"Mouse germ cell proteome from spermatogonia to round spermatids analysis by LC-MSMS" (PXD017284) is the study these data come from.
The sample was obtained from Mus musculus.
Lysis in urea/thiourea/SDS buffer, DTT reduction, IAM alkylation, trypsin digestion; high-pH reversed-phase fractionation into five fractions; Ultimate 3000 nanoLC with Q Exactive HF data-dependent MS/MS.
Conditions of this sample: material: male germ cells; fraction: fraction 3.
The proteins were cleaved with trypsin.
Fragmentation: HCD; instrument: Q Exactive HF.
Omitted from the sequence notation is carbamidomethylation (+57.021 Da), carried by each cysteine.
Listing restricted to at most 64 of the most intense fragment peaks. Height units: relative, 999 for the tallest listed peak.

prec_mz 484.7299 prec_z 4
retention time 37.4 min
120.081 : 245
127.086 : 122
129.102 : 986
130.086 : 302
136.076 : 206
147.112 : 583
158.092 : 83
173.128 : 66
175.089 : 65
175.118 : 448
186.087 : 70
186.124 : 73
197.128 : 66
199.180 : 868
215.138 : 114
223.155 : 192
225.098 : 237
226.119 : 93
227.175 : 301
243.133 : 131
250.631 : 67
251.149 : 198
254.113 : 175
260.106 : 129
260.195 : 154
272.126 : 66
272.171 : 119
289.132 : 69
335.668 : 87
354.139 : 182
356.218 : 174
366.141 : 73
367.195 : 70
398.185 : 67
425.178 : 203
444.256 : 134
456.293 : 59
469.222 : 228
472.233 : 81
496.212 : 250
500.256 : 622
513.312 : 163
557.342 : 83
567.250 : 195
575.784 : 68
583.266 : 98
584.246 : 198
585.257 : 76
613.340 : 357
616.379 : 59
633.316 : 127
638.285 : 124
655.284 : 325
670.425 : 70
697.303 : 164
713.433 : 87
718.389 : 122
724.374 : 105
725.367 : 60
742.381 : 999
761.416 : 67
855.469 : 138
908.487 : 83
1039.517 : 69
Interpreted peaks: 147.112 (y1+), 633.316 (y5+), 761.416 (y6+), 908.487 (y7+), 1039.517 (y8+), 225.098 (b2+), 354.139 (b3+), 425.178 (b4+), 496.212 (b5+), 567.250 (b6+), 638.285 (b7+), 129.102 (y1-H2O+), 130.086 (y1-NH3+), 575.784 (y9-NH3++), 120.081 (imm F)
Best hit: SHEAAAAMQMFKDENKK
P(correct): 0.99
PTMs: none; Elemental formula: C81H130N24O27S2; Theoretical neutral mass: 1934.8979 Da; Matched intensity: 30%; Cleavages seen: 11 of 16; From protein: Synaptonemal complex central element protein 1 (Syce1, Q9D495); Protein's organism: Mus musculus; Neutral mass: 1934.890 Da; Stretches of unproven order: S1-H2, M8-Q9, D13-K16